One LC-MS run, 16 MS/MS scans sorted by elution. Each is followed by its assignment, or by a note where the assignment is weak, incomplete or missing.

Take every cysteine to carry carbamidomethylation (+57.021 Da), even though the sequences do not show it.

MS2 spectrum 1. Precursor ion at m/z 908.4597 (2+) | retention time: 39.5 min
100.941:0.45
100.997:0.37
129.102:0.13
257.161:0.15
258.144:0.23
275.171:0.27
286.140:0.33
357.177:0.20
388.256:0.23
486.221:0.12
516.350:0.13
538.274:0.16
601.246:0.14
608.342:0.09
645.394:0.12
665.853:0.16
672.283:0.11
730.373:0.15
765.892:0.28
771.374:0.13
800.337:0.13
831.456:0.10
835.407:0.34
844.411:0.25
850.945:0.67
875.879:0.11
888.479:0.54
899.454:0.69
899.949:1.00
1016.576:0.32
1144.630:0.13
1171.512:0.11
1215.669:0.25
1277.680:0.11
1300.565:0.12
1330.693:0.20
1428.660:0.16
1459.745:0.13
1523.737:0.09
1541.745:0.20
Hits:
* DGLAEDAQKGGEEKLQK (prob. 99%)
Fragment ions: [(899.949, "parent-NH3(2+)"), (899.454, "parent-H2O(2+)"), (850.945, "y16(2+)"), (888.479, "y8"), (835.407, "b16(2+)"), (286.140, "b3"), (1016.576, "y9"), (765.892, "y14(2+)"), (275.171, "y2"), (1215.669, "y11"), (388.256, "y3"), (258.144, "a3"), (1330.693, "y12"), (357.177, "b4"), (1541.745, "b15"), (1428.660, "b14"), (665.853, "y12(2+)"), (257.161, "y2-H2O"), (730.373, "y13(2+)"), (601.246, "b6"), (516.350, "y4"), (771.374, "b15(2+)"), (129.102, "y1-H2O"), (800.337, "b8"), (1459.745, "y13"), (1144.630, "y10"), (645.394, "y5"), (1300.565, "b13"), (486.221, "b5"), (1171.512, "b12"), (672.283, "b7"), (831.456, "y7"), (1523.737, "b15-H2O"), (608.342, "y11(2+)")]

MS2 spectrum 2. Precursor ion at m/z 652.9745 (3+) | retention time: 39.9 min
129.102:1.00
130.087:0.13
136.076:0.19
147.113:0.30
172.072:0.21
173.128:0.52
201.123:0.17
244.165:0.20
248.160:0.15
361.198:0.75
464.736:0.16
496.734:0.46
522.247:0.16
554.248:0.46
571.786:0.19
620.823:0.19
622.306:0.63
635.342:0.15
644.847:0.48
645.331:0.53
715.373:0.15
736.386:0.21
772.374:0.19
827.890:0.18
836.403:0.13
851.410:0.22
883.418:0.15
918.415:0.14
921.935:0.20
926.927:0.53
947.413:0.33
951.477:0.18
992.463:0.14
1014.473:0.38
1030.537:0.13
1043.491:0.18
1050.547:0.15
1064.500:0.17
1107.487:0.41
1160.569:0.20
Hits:
* NGNQNTWKYDTNTTATK (prob. 99%)
Fragment ions: [(129.102, "y1-H2O"), (1014.473, "y9"), (147.113, "y1"), (851.410, "y8"), (172.072, "b2"), (736.386, "y7"), (921.935, "y16(2+)"), (136.076, "Y immonium"), (772.374, "y13(2+)"), (571.786, "y10(2+)"), (827.890, "y14-NH3(2+)"), (248.160, "y2"), (635.342, "y6"), (130.087, "y1-NH3"), (836.403, "y14(2+)")]

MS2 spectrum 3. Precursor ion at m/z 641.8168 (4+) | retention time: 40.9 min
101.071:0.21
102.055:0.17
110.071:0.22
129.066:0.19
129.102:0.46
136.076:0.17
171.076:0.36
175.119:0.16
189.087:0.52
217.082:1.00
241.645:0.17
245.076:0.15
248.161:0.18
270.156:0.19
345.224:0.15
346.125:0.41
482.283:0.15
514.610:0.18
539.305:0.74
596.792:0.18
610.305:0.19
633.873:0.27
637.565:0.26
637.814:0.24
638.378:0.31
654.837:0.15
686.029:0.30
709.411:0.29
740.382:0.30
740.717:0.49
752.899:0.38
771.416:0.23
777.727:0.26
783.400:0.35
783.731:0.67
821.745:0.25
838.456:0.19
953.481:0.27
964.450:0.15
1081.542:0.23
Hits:
* TDEYSQAHKPVVQQDEAVGHAVR (prob. 99%)
Fragment ions: [(217.082, "b2"), (539.305, "y5"), (783.731, "y21(3+) iso1"), (189.087, "a2"), (740.717, "y20(3+) iso1"), (346.125, "b3"), (752.899, "y14(2+)"), (783.400, "y21(3+)"), (638.378, "y6"), (740.382, "y20(3+)"), (686.029, "y19(3+)"), (709.411, "y7"), (953.481, "y9"), (637.565, "parent-NH3(4+)"), (821.745, "y22(3+)"), (637.814, "parent-NH3(4+) iso1"), (1081.542, "y10"), (110.071, "H immonium"), (101.071, "Q immonium"), (838.456, "y8"), (270.156, "y5(2+)"), (596.792, "y11-NH3(2+)"), (102.055, "E immonium"), (241.645, "y4(2+)"), (136.076, "Y immonium"), (175.119, "y1"), (245.076, "int. DE"), (482.283, "y4"), (345.224, "y3"), (654.837, "y12(2+)")]

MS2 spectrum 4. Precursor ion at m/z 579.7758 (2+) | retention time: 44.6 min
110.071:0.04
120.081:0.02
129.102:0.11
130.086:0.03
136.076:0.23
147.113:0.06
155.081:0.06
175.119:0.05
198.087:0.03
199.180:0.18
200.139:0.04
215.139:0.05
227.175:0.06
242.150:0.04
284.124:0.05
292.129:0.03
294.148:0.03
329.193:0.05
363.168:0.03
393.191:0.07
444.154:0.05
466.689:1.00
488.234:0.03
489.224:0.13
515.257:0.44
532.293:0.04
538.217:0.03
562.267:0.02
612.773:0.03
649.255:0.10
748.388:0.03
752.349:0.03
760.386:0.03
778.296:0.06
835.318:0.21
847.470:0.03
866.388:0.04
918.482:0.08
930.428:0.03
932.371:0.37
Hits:
* ILPGECPCGR (prob. 99%)
Fragment ions: [(466.689, "y8(2+)"), (932.371, "y8"), (835.318, "y7"), (199.180, "a2"), (489.224, "y4"), (649.255, "y5"), (227.175, "b2"), (155.081, "int. PG"), (778.296, "y6"), (284.124, "int. PGE"), (175.119, "y1"), (444.154, "int. PGEC")]

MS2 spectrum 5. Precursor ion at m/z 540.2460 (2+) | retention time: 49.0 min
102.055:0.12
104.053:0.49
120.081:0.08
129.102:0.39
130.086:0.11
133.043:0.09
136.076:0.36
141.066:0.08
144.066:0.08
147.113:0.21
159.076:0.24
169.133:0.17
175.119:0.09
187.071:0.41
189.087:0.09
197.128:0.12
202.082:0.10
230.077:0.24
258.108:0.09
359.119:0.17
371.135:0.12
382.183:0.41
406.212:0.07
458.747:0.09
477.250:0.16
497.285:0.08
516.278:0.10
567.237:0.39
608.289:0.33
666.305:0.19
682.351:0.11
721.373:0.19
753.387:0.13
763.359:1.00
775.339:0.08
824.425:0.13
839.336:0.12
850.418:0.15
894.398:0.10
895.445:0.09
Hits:
* NDEIMACVK (prob. 99%)
Fragment ions: [(104.053, "M immonium"), (129.102, "y1-H2O"), (608.289, "y5"), (230.077, "b2"), (147.113, "y1"), (721.373, "y6"), (359.119, "b3"), (477.250, "y4"), (850.418, "y7"), (102.055, "E immonium"), (130.086, "y1-NH3"), (202.082, "a2"), (133.043, "C(cam) immonium"), (406.212, "y3")]

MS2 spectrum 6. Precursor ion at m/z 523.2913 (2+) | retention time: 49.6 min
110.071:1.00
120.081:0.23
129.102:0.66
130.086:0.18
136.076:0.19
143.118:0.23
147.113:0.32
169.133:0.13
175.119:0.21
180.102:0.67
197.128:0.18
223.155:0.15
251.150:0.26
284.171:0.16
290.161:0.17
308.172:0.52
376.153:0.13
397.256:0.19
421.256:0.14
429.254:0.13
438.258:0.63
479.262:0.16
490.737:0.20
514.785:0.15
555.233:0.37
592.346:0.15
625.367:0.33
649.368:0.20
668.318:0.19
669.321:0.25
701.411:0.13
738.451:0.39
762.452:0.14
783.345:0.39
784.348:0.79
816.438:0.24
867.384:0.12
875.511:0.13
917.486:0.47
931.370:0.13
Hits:
* KTDNLWLR (prob. 90%)
Fragment ions: [(917.486, "y7"), (816.438, "y6"), (175.119, "y1"), (514.785, "parent-NH3(2+)"), (701.411, "y5")]
Likely interfering peptide: LM[Oxidation]DIGCYR, 2+, precursor 522.24. Ions: b3 376.153, y4 555.233, y5 668.318, y6 783.345

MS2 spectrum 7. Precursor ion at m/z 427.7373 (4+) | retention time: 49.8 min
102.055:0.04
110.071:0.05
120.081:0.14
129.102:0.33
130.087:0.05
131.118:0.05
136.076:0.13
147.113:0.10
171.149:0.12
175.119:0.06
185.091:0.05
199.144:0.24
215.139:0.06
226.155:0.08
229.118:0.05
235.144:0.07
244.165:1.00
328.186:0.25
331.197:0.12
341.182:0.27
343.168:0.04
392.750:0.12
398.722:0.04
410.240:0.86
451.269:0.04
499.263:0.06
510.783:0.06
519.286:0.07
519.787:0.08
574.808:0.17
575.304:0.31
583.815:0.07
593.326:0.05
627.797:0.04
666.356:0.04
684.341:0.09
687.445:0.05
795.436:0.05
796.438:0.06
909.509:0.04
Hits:
* IVKIDVDQHEELAAK (prob. 90%)
Fragment ions: [(129.102, "y1-H2O"), (147.113, "y1"), (684.341, "y12(2+)"), (499.263, "y13(3+)"), (130.087, "y1-NH3"), (110.071, "H immonium"), (627.797, "y11(2+)"), (102.055, "E immonium")]

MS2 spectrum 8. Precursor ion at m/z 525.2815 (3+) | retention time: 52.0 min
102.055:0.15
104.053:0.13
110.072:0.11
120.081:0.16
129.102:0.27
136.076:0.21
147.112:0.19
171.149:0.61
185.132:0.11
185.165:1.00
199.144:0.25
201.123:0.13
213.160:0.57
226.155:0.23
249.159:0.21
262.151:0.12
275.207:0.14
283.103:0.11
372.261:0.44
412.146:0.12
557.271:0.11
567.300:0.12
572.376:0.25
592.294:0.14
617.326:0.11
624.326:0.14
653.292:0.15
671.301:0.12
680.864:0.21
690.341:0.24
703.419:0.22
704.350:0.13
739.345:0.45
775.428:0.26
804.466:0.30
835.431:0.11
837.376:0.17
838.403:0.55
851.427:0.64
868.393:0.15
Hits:
* QGNEIEVTMTVPKK (prob. 99%)
Fragment ions: [(372.261, "y3"), (804.466, "y7"), (129.102, "y1-H2O"), (572.376, "y5"), (703.419, "y6"), (147.112, "y1"), (102.055, "E immonium"), (653.292, "b6-H2O"), (275.207, "y2"), (104.053, "M immonium"), (412.146, "b4-NH3"), (671.301, "b6"), (283.103, "b3-NH3")]

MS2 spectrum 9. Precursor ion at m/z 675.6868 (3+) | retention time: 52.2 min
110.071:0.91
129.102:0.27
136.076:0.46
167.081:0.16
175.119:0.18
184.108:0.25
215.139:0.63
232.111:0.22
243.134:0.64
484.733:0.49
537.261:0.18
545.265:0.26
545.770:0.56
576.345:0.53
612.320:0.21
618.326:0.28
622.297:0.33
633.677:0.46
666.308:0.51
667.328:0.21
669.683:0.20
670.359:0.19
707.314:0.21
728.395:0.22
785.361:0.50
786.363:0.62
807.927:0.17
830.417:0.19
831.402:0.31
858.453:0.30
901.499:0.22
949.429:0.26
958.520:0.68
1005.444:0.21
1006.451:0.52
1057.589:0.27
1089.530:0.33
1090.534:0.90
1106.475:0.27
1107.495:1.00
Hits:
* ATHTGSYIHVGPEIGVASTK (prob. 90%)
Fragment ions: [(110.071, "H immonium"), (958.520, "y10"), (484.733, "b9(2+)"), (136.076, "Y immonium"), (831.402, "b8"), (858.453, "y17(2+)"), (618.326, "y18(3+)"), (129.102, "y1-H2O"), (1057.589, "y11"), (901.499, "y9"), (669.683, "parent-H2O(3+)"), (807.927, "y16(2+)")]

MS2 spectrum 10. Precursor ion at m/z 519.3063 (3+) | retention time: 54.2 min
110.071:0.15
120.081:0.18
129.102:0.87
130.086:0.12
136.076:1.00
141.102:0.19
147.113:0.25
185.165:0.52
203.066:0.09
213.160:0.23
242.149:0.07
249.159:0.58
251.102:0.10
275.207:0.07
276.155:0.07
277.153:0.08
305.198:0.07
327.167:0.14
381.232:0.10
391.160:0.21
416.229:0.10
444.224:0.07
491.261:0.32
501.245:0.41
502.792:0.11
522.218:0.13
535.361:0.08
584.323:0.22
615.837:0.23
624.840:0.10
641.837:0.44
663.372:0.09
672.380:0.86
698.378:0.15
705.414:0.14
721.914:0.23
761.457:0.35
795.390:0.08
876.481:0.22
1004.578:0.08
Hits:
* IVLGDLDKNALKEK (prob. 90%)
Fragment ions: [(129.102, "y1-H2O"), (672.380, "y12(2+)"), (185.165, "a2"), (147.113, "y1"), (721.914, "y13(2+)"), (213.160, "b2"), (615.837, "y11(2+)"), (130.086, "y1-NH3"), (663.372, "y12-H2O(2+)"), (276.155, "y2")]
Likely interfering peptide: YIDYKDPEFLKK, 3+, precursor 520.28. Ions: y2 275.207, b2 277.153, y4 535.361, y6 761.457, y7 876.481, y8 1004.578

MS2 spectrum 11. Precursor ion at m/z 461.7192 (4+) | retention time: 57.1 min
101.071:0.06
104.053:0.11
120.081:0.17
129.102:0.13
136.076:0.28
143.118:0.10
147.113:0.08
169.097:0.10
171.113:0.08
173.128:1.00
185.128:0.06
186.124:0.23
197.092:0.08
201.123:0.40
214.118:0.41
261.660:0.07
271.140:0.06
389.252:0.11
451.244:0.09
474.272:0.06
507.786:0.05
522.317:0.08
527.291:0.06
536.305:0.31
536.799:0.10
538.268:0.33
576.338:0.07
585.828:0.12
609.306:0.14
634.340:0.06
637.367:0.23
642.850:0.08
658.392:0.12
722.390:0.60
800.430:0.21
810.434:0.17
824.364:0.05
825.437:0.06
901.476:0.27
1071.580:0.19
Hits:
* MNYNFHESLDAPIHR (prob. 60%)
Fragment ions: [(136.076, "Y immonium"), (120.081, "F immonium"), (104.053, "M immonium"), (522.317, "y4"), (261.660, "y4(2+)")]
Likely interfering peptide: VNVGLTYTFGGKK, 3+, precursor 461.93. Ions: y1 147.113, b2 214.118, y4 389.252, y6 637.367, y7 800.430, y8 901.476, y10 1071.580

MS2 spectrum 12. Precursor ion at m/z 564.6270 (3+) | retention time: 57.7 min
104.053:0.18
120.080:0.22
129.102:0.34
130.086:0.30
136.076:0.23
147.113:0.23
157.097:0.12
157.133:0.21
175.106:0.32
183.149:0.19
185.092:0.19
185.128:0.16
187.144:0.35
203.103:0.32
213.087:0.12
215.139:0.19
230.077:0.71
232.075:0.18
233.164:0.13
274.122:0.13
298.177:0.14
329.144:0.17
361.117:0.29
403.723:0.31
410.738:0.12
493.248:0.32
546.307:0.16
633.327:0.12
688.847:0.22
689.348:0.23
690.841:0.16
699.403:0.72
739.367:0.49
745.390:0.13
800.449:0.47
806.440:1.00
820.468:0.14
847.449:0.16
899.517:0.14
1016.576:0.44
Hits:
* TTICAEPIPYKVGDK (prob. 90%)
Fragment ions: [(806.440, "y7"), (1016.576, "y9"), (129.102, "y1-H2O"), (175.106, "a2"), (203.103, "b2"), (403.723, "y7(2+)"), (130.086, "y1-NH3"), (361.117, "int. CAE"), (136.076, "Y immonium"), (147.113, "y1"), (689.348, "y12(2+) iso1"), (688.847, "y12(2+)"), (185.092, "b2-H2O"), (298.177, "b3-H2O"), (745.390, "y13(2+)")]

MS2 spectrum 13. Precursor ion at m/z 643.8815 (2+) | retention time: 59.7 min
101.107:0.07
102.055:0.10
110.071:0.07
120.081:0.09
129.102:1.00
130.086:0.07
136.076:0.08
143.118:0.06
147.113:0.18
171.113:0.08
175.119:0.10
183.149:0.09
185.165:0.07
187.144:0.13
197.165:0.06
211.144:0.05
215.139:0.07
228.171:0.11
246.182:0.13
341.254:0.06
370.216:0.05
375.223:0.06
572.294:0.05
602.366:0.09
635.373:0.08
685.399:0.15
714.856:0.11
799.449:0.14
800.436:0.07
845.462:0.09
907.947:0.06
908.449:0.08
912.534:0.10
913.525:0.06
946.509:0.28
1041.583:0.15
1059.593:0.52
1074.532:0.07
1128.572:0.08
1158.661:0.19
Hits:
* KVITDELIEVK (prob. 99%)
Fragment ions: [(129.102, "y1-H2O"), (1059.593, "y9"), (946.509, "y8"), (1158.661, "y10"), (147.113, "y1"), (1041.583, "b9"), (799.449, "b7"), (246.182, "y2"), (187.144, "int. IT-CO"), (228.171, "b2"), (912.534, "b8"), (102.055, "E immonium"), (845.462, "y7"), (635.373, "parent-NH3(2+)"), (130.086, "y1-NH3"), (101.107, "a1"), (215.139, "int. IT"), (375.223, "y3"), (341.254, "b3"), (211.144, "b2-NH3")]

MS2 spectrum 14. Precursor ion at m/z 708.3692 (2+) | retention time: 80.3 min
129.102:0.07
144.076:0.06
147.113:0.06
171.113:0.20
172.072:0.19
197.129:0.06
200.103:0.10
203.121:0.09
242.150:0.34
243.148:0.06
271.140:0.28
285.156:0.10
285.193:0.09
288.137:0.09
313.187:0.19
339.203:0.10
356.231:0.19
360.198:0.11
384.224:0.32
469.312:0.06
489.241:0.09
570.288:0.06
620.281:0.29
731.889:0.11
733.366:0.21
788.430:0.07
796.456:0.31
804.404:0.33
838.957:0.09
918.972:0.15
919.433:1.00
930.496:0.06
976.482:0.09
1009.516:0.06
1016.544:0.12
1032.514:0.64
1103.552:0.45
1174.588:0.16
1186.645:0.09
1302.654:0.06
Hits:
* LGAAAIDAIMEGQR (prob. 99%)
Fragment ions: [(919.433, "y8"), (1032.514, "y9"), (1103.552, "y10"), (242.150, "b3"), (804.404, "y7"), (384.224, "b5"), (796.456, "b9"), (620.281, "y5"), (271.140, "int. GAAA"), (733.366, "y6"), (171.113, "b2"), (356.231, "a5"), (313.187, "b4"), (1174.588, "y11"), (360.198, "y3"), (200.103, "int. GAA"), (285.193, "a4"), (489.241, "y4"), (1302.654, "y13")]

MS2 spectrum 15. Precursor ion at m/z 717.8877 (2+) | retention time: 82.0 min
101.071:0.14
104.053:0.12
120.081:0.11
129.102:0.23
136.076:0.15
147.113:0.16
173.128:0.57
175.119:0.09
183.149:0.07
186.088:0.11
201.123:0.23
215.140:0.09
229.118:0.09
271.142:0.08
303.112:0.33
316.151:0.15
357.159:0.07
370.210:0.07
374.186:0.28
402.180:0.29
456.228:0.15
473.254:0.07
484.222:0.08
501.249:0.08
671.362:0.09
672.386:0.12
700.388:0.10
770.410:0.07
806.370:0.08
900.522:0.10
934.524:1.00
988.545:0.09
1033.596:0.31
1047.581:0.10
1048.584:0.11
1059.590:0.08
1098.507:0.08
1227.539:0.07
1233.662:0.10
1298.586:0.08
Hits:
* MGNVVPDYVLTVK (prob. 90%)
Fragment ions: [(934.524, "y8"), (303.112, "b3"), (1033.596, "y9"), (402.180, "b4"), (374.186, "a4"), (129.102, "y1-H2O"), (147.113, "y1"), (136.076, "Y immonium"), (104.053, "M immonium"), (271.142, "int. GNV"), (484.222, "b5-NH3"), (501.249, "b5"), (370.210, "int. GNVV"), (473.254, "a5")]
Likely interfering peptide: TVDLLGQQAEYYLNHTCK, 3+, precursor 718.35. Ions: b2 201.123, b3 316.151, y8 1098.507, y9 1227.539, y10 1298.586

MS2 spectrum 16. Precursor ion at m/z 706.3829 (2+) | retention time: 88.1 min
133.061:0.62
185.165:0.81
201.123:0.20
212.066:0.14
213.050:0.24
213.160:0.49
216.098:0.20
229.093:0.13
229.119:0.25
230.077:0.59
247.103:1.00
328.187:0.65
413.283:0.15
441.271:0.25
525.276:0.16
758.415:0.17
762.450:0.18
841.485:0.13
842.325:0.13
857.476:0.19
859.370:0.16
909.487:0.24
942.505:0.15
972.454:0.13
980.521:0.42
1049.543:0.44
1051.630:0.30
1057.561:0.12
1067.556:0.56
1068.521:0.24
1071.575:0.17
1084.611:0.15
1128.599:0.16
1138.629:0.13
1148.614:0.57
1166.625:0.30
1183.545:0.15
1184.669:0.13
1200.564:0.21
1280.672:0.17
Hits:
* GEVALTYIYGIGR (prob. 60%)
Fragment ions: [(1067.556, "b10"), (1049.543, "b10-H2O"), (942.505, "y8")]
Likely interfering peptide: VLDLIAHM[Oxidation]ASVNN, 2+, precursor 706.86. Ions: y1 133.061, b2 213.160, y2 247.103, b3 328.187, b4 441.271, b7 762.450, y8 859.370, b8 909.487, y9 972.454, b9 980.521, b11 1166.625, y11 1200.564, b12 1280.672

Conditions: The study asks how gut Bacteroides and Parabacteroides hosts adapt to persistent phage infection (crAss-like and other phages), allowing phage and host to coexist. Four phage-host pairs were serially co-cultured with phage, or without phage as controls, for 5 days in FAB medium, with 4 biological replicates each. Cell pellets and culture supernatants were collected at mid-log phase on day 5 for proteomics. Digestion was done with trypsin. The spectra come from Orbitrap Exploris 480, and fragmentation was by HCD.